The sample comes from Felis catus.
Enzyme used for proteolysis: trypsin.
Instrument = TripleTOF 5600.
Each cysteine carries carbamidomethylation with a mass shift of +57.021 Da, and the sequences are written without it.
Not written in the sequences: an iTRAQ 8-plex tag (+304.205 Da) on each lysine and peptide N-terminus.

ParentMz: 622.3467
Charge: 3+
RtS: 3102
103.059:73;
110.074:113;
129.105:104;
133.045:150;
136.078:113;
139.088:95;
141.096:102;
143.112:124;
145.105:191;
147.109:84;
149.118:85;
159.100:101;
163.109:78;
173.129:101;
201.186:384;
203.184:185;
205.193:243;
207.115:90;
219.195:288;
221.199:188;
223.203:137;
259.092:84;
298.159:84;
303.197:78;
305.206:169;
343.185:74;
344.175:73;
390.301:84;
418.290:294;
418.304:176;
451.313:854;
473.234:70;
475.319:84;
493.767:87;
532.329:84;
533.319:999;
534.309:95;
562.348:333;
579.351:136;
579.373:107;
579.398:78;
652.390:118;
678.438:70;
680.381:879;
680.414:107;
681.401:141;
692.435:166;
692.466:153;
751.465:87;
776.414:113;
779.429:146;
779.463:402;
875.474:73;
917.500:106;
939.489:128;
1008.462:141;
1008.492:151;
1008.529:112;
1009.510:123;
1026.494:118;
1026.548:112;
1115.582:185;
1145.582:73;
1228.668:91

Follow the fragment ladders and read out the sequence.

Precursor neutral mass is 1864.018 Da (m/z 622.3467, charge state 3+).

y ladder from the C-terminus, baseline water + proton = 19.018:
y1 451.313: +432.295 = K(+304.21)
y2 579.373: +128.060 = Q
y3 692.466: +113.093 = L/I
From the end of the y ladder to the whole peptide (MH+): 1172.56 = a stretch of undetermined residues

The b series is read from the N-terminus and starts from a proton (1.007):
b1 418.290: +417.283 = L/I with the terminal +304.21
b2 533.319: +115.029 = D
b3 680.381: +147.062 = F
b4 779.463: +99.082 = V
b5 939.489: +160.026 = C(+57.02)

Joining the ladders at b 939.489 and y 692.466: 234.08 = maybe M(+15.99) + S; order not shown

What the steps support is LDFVC[234.08 Da]LQK; they leave the rest open. Any L could be I.

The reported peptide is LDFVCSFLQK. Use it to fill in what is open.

234.08 Da is SF, whose residues add up to 234.100.
Total: 1864.038 Da calculated, 1864.018 Da from the precursor.

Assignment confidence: 0.99
Fragment annotation:
* 533.319 = b2
* 680.381 = b3
* 451.313 = y1
* 779.463 = b4
* 562.348 = y2-NH3
* 418.290 = b1
* 692.466 = y3
* 939.489 = b5
* 652.390 = a3
* 1008.529 = b6-H2O
* 579.373 = y2
* 751.465 = a4
* 390.301 = a1